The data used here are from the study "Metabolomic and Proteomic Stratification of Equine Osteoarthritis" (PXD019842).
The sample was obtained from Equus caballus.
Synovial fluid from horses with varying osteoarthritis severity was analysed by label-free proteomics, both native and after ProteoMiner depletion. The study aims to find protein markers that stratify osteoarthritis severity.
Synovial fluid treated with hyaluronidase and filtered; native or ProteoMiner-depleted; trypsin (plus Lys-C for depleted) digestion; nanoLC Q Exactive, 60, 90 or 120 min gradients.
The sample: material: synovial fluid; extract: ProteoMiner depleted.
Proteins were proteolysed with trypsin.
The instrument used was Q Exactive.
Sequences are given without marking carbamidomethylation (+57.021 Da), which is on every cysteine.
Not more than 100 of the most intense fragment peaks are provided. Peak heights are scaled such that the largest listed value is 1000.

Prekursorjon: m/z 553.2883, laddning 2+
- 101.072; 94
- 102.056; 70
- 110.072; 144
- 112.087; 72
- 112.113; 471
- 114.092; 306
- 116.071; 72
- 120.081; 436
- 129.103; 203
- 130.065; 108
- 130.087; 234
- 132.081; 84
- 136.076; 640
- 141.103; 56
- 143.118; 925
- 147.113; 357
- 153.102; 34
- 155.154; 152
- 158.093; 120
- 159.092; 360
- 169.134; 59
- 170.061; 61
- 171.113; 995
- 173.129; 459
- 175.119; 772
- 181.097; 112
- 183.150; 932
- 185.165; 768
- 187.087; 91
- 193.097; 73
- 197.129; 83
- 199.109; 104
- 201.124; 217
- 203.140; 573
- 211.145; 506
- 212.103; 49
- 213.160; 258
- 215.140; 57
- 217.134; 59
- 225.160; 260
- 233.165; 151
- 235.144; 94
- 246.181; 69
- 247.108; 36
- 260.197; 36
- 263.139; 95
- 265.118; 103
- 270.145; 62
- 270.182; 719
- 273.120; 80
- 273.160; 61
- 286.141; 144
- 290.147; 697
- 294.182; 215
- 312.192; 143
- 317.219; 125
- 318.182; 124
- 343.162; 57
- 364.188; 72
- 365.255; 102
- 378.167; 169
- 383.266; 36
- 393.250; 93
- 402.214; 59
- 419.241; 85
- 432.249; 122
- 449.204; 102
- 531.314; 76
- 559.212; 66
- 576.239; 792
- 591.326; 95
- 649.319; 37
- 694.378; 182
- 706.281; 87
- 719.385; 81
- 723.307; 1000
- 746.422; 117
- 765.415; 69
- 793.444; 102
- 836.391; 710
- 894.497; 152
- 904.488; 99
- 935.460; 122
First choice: GLVLFGNDDR
Confidence: secure
Mods: none
Precursor error: +5.1 ppm
Bonds covered: 6 of 9
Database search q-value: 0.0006
Protein's organism: Equus caballus
Observed mass: 1104.562 Da
Order taken from the database: G1-L2, G6-D8
Annotation: Imm-R-NH3 = 112.087, Imm-F = 120.081, a2 = 143.118, b2-H2O = 153.102, y1-NH3 = 158.093, b2 = 171.113, y1 = 175.119, internal-LV-CO = 185.165, internal-LV = 213.160, b3 = 270.182, y2-NH3 = 273.120, y2 = 290.147, internal-LFG = 318.182, b4-H2O = 365.255, b4 = 383.266, y5-NH3 = 559.212, y5 = 576.239, y6-NH3 = 706.281, y6 = 723.307, y7 = 836.391, y8 = 935.460